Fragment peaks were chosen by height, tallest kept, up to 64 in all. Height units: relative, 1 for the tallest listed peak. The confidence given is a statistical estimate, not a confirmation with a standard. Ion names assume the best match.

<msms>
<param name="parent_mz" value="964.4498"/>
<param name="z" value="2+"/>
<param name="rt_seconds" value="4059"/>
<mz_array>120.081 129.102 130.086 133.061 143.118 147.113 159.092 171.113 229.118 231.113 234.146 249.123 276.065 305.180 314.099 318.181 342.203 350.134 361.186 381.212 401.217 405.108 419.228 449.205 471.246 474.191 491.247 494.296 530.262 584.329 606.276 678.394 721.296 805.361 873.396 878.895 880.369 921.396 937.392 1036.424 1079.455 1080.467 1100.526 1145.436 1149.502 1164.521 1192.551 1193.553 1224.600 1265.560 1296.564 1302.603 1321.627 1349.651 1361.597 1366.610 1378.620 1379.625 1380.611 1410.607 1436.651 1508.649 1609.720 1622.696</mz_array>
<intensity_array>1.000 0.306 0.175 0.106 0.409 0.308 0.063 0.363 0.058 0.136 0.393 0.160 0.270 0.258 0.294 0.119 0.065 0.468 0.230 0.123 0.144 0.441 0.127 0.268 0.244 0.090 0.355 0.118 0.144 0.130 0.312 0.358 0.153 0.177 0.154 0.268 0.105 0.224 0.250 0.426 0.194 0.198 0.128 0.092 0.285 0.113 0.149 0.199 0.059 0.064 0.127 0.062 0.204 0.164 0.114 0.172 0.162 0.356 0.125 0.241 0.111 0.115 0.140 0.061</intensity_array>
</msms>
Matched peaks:
147.113 → y1
880.369 → y8
937.392 → y9
1164.521 → y12
1265.560 → y13
1366.610 → y14
350.134 → b3
449.205 → b4
129.102 → y1-H2O
130.086 → y1-NH3
873.396 → y9-CH4SO
1100.526 → y12-CH4SO
120.081 → F immonium
Call: SDFVITTGGLGPTGDDM(+15.99)TK
Certainty: good
Modified residues: oxidation on M17; Formula: C81H130N20O32S; Calculated monoisotopic mass: 1926.8881 Da; Precursor mass error: -1.6 ppm; Explained intensity: 26%; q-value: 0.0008; Protein match: Putative competence-damage inducible protein (cinA, Q18BS8); Organism: Clostridioides difficile
Likely co-fragmented peptide: DC(+57.02)EINFLDTTNEDGER [z=2] - b2 276.065, b3 405.108, y8 921.396, y10 1149.502, y11 1296.564, y12 1410.607

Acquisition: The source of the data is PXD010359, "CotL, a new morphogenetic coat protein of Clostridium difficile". The sample originates from Clostridioides difficile 630. Sample conditions: strain: 630; material: spores; extract: total spore proteins, urea 8 M. Digestion was done with trypsin. Fragmentation by HCD; spectra measured on Q Exactive HF.